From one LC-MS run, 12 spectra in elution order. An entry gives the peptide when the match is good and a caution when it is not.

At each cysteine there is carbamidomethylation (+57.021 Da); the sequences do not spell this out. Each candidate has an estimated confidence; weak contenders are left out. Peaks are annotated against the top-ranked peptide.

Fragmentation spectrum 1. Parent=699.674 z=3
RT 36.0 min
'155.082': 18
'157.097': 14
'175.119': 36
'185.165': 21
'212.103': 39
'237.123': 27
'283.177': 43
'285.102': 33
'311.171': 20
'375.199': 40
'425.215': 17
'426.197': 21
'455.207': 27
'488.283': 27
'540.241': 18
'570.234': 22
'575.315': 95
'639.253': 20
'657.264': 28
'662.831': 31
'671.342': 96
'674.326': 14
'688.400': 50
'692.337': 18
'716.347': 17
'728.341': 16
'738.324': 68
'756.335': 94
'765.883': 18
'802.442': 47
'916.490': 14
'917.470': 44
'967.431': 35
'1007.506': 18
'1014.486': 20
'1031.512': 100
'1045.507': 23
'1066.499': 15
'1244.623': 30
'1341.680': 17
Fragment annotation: 175.12: y1 +R | 375.20: y3 +AE | 488.28: y4 +I | 575.32: y5 +S | 688.40: y6 +L | 802.44: y7 +N | 917.47: y8 +N(deam) | 1031.51: y9 +N | 1244.62: y12 +GGV | 1341.68: y13 +P | 671.34: y13^2+ | 285.10: b2 +M(ox)H | 455.21: b4 +GI | 570.23: b5 +N(deam) | 657.26: b6 +S | 756.34: b7 +V | 967.43: b10 +PGG | 1066.50: b11 +V | 1014.49: y9-NH3 | 662.83: y13-NH3^2+ | 639.25: b6-H2O | 692.34: b7-CH4SO | 738.32: b7-H2O | 728.34: a7 | 155.08: PG internal | 157.10: GV internal | 212.10: PGG internal | 311.17: VPGG internal | 425.22: PGGVN internal | 540.24: PGGVNN(deam) internal
Peptide: M(ox)HGIN(deam)SVPGGVNN(deam)NLSIAER [0.85]; or M(ox)HGIN(deam)SVPGGVN(deam)NNLSIAER [0.05]; or M(ox)HGIN(deam)SVPGGVNNN(deam)LSIAER [0.05]
Backbone bonds with an ion: 15 of 19
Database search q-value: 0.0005
Species: Cupriavidus necator

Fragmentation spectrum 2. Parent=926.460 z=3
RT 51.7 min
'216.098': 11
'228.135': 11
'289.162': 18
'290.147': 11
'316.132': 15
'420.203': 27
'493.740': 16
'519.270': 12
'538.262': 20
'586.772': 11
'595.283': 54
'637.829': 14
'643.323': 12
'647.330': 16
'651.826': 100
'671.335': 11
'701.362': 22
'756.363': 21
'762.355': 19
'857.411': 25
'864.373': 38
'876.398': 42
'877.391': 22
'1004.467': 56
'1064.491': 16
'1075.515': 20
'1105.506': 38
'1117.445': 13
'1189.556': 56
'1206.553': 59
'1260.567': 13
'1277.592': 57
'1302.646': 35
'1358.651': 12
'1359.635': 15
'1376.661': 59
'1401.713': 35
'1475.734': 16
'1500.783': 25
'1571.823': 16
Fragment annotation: 289.16: y2 +NR | 420.20: y3 +M | 519.27: y4 +V | 647.33: y5 +Q | 762.36: y6 +N(deam) | 876.40: y7 +N | 1105.51: y9 +TQ | 1206.55: y10 +T | 1277.59: y11 +A | 1376.66: y12 +V | 1475.73: y13 +V | 756.36: b7 | 857.41: b8 +T | 1075.52: b10 +FA | 538.26: b10^2+ | 1189.56: b11 +N | 595.28: b11^2+ | 1302.65: b12 +L | 651.83: b12^2+ | 1401.71: b13 +V | 701.36: b13^2+ | 1500.78: b14 +V | 1571.82: b15 +A | 1260.57: y11-NH3 | 1358.65: y12-H2O | 1359.64: y12-NH3 | 493.74: b9-H2O^2+ | 586.77: b11-NH3^2+ | 228.14: NI internal
Peptide: ADERGNITFANLVVATTQNN(deam)QVMNR [0.98]
Backbone bonds with an ion: 15 of 24
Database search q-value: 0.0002
Species: Cupriavidus necator

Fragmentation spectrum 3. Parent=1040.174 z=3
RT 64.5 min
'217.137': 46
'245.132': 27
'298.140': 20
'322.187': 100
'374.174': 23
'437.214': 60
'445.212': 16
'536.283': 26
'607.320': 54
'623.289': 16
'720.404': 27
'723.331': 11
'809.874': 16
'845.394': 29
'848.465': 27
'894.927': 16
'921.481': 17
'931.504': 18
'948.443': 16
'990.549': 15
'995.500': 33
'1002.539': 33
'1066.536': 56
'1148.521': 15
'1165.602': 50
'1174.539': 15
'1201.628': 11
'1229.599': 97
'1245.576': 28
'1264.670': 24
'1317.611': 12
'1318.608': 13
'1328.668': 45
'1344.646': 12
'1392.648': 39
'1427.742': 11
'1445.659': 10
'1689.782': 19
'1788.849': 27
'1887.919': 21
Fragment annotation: 322.19: y2 +FR | 437.21: y3 +D | 536.28: y4 +V | 607.32: y5 +A | 720.40: y6 +L | 848.47: y7 +Q | 995.50: y8 +M(ox) | 1066.54: y9 +A | 1229.60: y10 +Y | 1328.67: y11 +V | 1427.74: y12 +V | 245.13: b2 +MI | 374.17: b3 +E | 445.21: b4 +A | 990.55: b9 | 1392.65: b13 | 809.87: b15^2+ +PE | 1689.78: b16 +A | 845.39: b16^2+ | 1788.85: b17 +V | 894.93: b17^2+ | 1887.92: b18 +V | 931.50: y8-CH4SO | 1002.54: y9-CH4SO | 1165.60: y10-CH4SO | 1264.67: y11-CH4SO | 217.14: a2 | 298.14: EAP internal
Peptide: MIEAPVLHVN(deam)GDDPEAVVYAM(ox)QLAVDFR at M+2 [0.90]
Backbone bonds with an ion: 17 of 27
Species: Cupriavidus necator

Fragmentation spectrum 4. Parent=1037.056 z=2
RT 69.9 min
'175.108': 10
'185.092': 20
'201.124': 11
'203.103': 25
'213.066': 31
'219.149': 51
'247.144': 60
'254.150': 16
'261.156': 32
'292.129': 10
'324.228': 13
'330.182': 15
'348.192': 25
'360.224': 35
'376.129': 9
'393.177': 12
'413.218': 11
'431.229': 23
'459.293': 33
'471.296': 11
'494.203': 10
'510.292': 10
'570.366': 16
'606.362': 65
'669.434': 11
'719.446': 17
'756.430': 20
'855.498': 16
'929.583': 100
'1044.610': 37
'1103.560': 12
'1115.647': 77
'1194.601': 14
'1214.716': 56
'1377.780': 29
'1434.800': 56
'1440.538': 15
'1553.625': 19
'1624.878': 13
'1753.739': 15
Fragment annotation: 261.16: y2 +NK | 360.22: y3 +V | 459.29: y4 +V | 606.36: y5 +F | 719.45: y6 +I | 929.58: y8 +PL | 1044.61: y9 +D | 1115.65: y10 +A | 1214.72: y11 +V | 1377.78: y12 +Y | 1434.80: y13 +G | 1624.88: y14 +W(kyn) | 247.14: b2 +FV | 348.19: b3 +T | 330.18: b3-H2O | 431.23: b4-H2O | 219.15: a2 | 175.11: TT-CO internal | 185.09: TT-H2O internal | 201.12: VT internal | 203.10: TT internal | 292.13: TW(kyn) internal | 324.23: PLI internal | 393.18: TTW(kyn) internal | 471.30: PLIF internal | 570.37: PLIFV internal | 669.43: PLIFVV internal
Peptide: FVTTW(kyn)GYVADPLIFVVNK [0.90]
Backbone bonds with an ion: 14 of 17
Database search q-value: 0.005
Species: Cupriavidus necator

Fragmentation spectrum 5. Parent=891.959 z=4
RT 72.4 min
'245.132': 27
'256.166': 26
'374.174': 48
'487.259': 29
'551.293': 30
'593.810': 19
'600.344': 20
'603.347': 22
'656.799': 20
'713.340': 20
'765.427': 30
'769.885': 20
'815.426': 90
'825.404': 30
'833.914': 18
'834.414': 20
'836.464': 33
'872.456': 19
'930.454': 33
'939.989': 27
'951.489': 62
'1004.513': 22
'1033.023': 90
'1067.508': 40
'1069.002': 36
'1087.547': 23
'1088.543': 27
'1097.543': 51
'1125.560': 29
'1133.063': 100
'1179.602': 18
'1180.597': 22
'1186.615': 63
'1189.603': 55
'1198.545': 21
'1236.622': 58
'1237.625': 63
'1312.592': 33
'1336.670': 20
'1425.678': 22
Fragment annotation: 603.35: y5 | 815.43: y7 +PD | 930.45: y8 +D | 1067.51: y9 +H | 1198.55: y10 +M | 1312.59: y11 +N | 656.80: y11^2+ | 1425.68: y12 +L | 713.34: y12^2+ | 769.89: y13^2+ +L | 833.91: y14^2+ +Q | 939.99: y16^2+ +VL | 1004.51: y17^2+ +E | 1033.02: y18^2+ +G | 1097.54: y19^2+ +E | 1133.06: y20^2+ +A | 1189.60: y21^2+ +I | 245.13: b2 +IM | 374.17: b3 +E | 487.26: b4 +I | 600.34: b5 +L | 872.46: b8 +SNA | 1087.55: b10 +TN | 1186.62: b11 +V | 825.40: y14-NH3^2+ | 1088.54: y19-H2O^2+ | 1180.60: y21-H2O^2+ | 834.41: y14^2+ isotope
Peptide: IMEILSNATNVIAEGEVLQLLNMHDPDVTVER at M+1 [0.99]
Backbone bonds with an ion: 21 of 31
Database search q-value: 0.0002

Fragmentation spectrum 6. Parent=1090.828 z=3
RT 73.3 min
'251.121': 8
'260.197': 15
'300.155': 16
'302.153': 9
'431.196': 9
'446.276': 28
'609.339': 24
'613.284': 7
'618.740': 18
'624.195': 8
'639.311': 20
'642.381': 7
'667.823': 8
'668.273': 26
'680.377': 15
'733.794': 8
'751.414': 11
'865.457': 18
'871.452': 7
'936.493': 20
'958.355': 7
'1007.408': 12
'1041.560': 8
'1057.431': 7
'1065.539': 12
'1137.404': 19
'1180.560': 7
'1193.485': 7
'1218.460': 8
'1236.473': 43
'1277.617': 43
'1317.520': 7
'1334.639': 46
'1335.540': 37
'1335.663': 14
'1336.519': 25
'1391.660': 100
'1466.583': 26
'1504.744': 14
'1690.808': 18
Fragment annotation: 260.20: y2 +IK | 446.28: y3 +W | 609.34: y4 +Y | 680.38: y5 +A | 751.41: y6 +A | 865.46: y7 +N | 936.49: y8 +A | 1065.54: y9 +E | 1180.56: y10 +D | 1277.62: y11 +P | 639.31: y11^2+ | 1334.64: y12 +G | 667.82: y12^2+ | 1391.66: y13 +G | 1504.74: y14 +I | 1690.81: y16 +GE | 624.20: b5 | 1137.40: b10 | 1236.47: b11 +V | 1335.54: b12 +V | 1466.58: b13 +M | 1218.46: b11-H2O | 1317.52: b12-H2O | 251.12: a2 | 300.16: IGE internal | 302.15: MIG internal | 431.20: MIGE internal | 613.28: PETDAV internal
Peptide: MFN(deam)DDPETDAVVMIGEIGGPDEANAAYWIK at M+1 [0.90]
Backbone bonds with an ion: 19 of 29
Species: Cupriavidus necator

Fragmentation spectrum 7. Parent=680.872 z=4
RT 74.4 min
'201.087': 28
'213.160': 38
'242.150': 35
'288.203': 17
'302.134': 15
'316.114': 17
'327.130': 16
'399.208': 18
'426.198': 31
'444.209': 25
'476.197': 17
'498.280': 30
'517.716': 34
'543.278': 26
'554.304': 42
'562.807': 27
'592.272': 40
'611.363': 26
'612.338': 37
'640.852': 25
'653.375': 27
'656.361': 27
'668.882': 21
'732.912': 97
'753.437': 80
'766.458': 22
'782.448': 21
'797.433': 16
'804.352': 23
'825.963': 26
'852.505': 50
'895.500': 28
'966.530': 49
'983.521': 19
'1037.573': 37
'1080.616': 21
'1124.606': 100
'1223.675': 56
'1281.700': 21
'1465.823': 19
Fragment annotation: 288.20: y2 +LR | 554.30: y4 +HE | 653.38: y5 +V | 766.46: y6 +L | 895.50: y7 +E | 966.53: y8 +A | 1037.57: y9 +A | 1124.61: y10 +S | 562.81: y10^2+ | 1223.68: y11 +V | 612.34: y11^2+ | 668.88: y12^2+ +I | 732.91: y14^2+ +GA | 782.45: y15^2+ +V | 825.96: y16^2+ +S | 444.21: b5 | 543.28: b6 +V | 656.36: b7 +L | 327.13: b4-H2O | 426.20: b5-H2O | 201.09: AE internal | 213.16: VL internal | 242.15: GAI internal | 302.13: DSV internal
Peptide: AADSVVLVADQSVGAIVSAAELVHELR at M+1 [0.99]
Backbone bonds with an ion: 16 of 26
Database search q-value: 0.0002
Species: Cupriavidus necator

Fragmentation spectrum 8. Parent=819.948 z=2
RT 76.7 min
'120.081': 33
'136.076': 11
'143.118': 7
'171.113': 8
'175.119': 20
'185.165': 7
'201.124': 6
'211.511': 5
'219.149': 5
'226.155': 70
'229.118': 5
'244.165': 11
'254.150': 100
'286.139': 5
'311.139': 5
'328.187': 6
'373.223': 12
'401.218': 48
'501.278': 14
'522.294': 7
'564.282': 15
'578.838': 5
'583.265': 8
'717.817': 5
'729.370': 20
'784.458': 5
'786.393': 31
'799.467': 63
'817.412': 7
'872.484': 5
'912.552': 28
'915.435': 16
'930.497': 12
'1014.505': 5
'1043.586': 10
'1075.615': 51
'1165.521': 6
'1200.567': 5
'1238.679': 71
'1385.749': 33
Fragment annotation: 175.12: y1 +R | 799.47: y7 | 912.55: y8 +L | 1075.62: y9 +Y | 1238.68: y10 +Y | 1385.75: y11 +F | 254.15: b2 +(+26)-NL | 401.22: b3 +F | 564.28: b4 +Y | 226.16: a2 | 373.22: a3 | 311.14: FY internal | 120.08: F immonium | 136.08: Y immonium
Peptide: (+26)-NLFYYLPLTIAER [0.85]; or another sequence or form [0.15]
Backbone bonds with an ion: 6 of 12
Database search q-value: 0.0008
Species: Cupriavidus necator

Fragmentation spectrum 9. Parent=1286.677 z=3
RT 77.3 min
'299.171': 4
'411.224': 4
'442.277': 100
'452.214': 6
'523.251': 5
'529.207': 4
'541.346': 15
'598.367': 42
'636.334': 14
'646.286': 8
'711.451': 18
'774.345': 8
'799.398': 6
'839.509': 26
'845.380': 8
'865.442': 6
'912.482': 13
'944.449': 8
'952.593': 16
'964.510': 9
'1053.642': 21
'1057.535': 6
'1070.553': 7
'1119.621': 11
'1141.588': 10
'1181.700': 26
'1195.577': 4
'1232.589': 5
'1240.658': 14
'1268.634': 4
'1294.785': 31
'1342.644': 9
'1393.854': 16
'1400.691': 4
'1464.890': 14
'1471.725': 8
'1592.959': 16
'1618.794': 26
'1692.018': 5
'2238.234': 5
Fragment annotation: 442.28: y4 | 541.35: y5 +V | 598.37: y6 +G | 711.45: y7 +L | 839.51: y8 +Q | 952.59: y9 +I | 1053.64: y10 +T | 1181.70: y11 +Q | 1294.79: y12 +I | 1393.85: y13 +V | 1464.89: y14 +A | 1592.96: y15 +Q | 1692.02: y16 +V | 2238.23: y22 | 1119.62: y22^2+ | 799.40: b7 | 912.48: b8 +I | 1070.55: b10 +SA | 1141.59: b11 +A | 1240.66: b12 +V | 1400.69: b13 +C | 1471.73: b14 +A | 1618.79: b15 +F | 299.17: AVQ internal | 411.22: PEAI internal | 452.21: PQPE internal | 523.25: PQPEA internal | 636.33: PQPEAI internal
Peptide: LYPQPEAISAAVCAFPSM(ox)GSAVQAVIQTIQLGVPVAR at M+2 [0.99]
Backbone bonds with an ion: 21 of 36
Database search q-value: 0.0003
Species: Cupriavidus necator

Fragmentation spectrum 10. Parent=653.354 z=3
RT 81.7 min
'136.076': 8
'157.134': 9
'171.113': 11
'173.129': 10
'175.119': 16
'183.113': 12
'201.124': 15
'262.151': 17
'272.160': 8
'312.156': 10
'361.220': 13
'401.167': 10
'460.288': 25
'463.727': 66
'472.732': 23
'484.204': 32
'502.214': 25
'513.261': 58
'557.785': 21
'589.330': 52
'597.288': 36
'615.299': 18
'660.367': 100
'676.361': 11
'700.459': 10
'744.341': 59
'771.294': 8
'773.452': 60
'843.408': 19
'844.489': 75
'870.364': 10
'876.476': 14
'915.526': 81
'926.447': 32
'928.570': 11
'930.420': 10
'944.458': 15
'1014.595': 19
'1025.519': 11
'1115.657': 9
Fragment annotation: 175.12: y1 +R | 262.15: y2 +S | 361.22: y3 +V | 460.29: y4 +V | 589.33: y5 +E | 660.37: y6 +A | 773.45: y7 +I | 844.49: y8 +A | 915.53: y9 +A | 1014.60: y10 +V | 401.17: b4 | 502.21: b5 +T | 615.30: b6 +L | 744.34: b7 +E | 843.41: b8 +V | 944.46: b9 +T | 484.20: b5-H2O | 597.29: b6-H2O | 926.45: b9-H2O | 1025.52: b10-H2O | 171.11: VA internal | 173.13: VT-CO internal | 183.11: VT-H2O internal | 201.12: VT internal | 272.16: TVA internal
Peptide: (+26)-TGSETLEVTVAAIAEVVSR [0.55]; or another sequence or form [0.45]

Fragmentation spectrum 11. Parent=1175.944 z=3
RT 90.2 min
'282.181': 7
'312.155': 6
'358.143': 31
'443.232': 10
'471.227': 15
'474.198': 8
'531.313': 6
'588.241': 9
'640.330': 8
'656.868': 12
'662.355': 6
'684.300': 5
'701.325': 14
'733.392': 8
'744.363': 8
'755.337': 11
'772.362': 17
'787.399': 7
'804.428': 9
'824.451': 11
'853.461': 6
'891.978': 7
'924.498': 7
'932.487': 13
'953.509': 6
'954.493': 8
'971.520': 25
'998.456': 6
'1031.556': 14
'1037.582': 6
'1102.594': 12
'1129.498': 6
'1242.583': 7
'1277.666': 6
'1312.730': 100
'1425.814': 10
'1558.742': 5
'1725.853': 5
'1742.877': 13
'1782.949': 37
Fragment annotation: 531.31: y5 | 662.36: y6 +M | 733.39: y7 +A | 804.43: y8 +A | 932.49: y9 +Q | 1031.56: y10 +V | 1102.59: y11 +A | 1312.73: y13 +PL | 656.87: y13^2+ | 1425.81: y14 +L | 1782.95: y17 +PEM | 891.98: y17^2+ | 1277.67: y25^2+ | 282.18: b3 +LAP | 824.45: b8 | 971.52: b9 +F | 1558.74: b15 | 1742.88: b17 +LA | 787.40: y8-NH3 | 953.51: b9-H2O | 954.49: b9-NH3 | 1725.85: b17-NH3 | 312.16: PVD internal | 358.14: PEM internal | 471.23: PEML internal | 588.24: PGGFNN(deam) internal | 640.33: PVDTNL internal
Peptide: LAPVDTNLFPGGFNN(deam)LAPEMLPLAVQAAMAAIEK at M+1 [0.50]; or LAPVDTNLFPGGFN(deam)NLAPEMLPLAVQAAMAAIEK at M+1 [0.35]
Species: Cupriavidus necator

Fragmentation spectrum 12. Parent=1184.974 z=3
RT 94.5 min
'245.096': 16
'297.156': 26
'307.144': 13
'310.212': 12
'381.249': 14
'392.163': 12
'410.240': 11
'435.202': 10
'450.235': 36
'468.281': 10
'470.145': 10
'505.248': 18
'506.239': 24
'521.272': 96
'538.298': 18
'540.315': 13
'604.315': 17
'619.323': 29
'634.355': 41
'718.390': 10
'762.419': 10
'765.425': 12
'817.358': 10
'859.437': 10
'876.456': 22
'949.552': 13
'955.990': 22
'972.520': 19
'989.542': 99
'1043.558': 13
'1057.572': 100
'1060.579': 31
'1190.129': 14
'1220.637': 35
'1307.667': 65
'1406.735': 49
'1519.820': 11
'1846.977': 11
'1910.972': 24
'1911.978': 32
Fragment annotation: 307.14: y2 +CK | 435.20: y3 +Q | 506.24: y4 +A | 619.32: y5 +L | 718.39: y6 +V | 1057.57: y9 +PEL | 1220.64: y10 +Y | 1307.67: y11 +S | 1406.74: y12 +V | 1519.82: y13 +I | 538.30: b5 | 450.24: b4-NH3 | 521.27: b5-NH3 | 634.36: b6-NH3 | 762.42: b7-NH3 | 876.46: b8-H2O | 989.54: b9-H2O | 1060.58: b10-H2O | 297.16: PQA internal | 310.21: LPV internal | 381.25: ALPV internal | 410.24: LPQA internal | 468.28: PVIAS internal
Peptide: QLPQALQN(deam)LALPVIASPMFIVSYPELVLAQCK [0.50]; or QLPQALQ(deam)NLALPVIASPMFIVSYPELVLAQCK [0.20]; or Q(deam)LPQALQNLALPVIASPMFIVSYPELVLAQCK [0.15]; or another sequence or form [0.15]
Species: Cupriavidus necator

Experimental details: The specimen is from Cupriavidus necator H16. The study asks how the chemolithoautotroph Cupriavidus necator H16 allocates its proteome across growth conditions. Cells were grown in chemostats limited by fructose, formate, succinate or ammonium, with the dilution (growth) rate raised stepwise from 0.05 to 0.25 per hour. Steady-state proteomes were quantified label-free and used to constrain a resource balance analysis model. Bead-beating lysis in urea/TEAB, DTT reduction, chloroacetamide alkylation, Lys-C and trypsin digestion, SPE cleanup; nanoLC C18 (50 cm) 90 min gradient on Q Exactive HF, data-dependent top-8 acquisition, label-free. Conditions of this sample: strain: H16 (DSM 428); genome: GCA_000009285.2; material: whole cells; setting: chemostat steady state; medium: minimal medium, ammonium limitation (fructose carbon source); dilution rate: 0.25 per hour. The protease used was trypsin. Mass spectrometer Q Exactive HF, fragmentation HCD.